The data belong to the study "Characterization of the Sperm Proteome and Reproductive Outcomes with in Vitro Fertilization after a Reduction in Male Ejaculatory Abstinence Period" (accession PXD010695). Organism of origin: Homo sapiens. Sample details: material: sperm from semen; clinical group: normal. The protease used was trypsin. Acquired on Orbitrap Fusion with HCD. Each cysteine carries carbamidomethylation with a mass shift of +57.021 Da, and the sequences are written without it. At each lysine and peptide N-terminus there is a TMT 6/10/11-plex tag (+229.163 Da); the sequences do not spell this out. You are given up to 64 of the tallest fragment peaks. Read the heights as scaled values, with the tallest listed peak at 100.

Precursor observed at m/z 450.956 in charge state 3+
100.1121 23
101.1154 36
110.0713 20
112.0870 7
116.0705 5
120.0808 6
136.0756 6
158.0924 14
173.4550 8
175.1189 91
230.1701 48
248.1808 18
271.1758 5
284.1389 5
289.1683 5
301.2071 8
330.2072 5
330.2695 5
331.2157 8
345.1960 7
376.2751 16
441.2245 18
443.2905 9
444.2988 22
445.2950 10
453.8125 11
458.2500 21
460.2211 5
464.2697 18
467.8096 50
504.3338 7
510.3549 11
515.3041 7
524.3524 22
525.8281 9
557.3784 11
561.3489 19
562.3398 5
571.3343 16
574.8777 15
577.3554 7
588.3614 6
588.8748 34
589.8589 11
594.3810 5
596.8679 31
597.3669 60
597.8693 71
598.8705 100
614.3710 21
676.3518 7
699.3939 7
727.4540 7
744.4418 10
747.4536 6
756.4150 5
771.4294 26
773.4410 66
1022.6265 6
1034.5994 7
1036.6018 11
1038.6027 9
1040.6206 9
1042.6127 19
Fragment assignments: 175.1189: y1, 444.2988: y5^2, 525.8281: y6^2, 301.2071: b1, 464.2697: b2, 577.3554: b3, 467.8096: b4^2, 524.3524: b5^2, 588.8748: b6^2, 158.0924: y1-NH3, 112.0870: immonium R-NH3, 136.0756: immonium Y, 230.1701: cleaved tag
Top hit: AYLKLER (confidence 99%)
Formula: C57[13C]8H109N13[15N]2O15
Theoretical neutral mass: 1349.8437 Da
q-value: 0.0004
Protein match: Cerebellin-1 (CBLN1, P23435)
Location: 167-173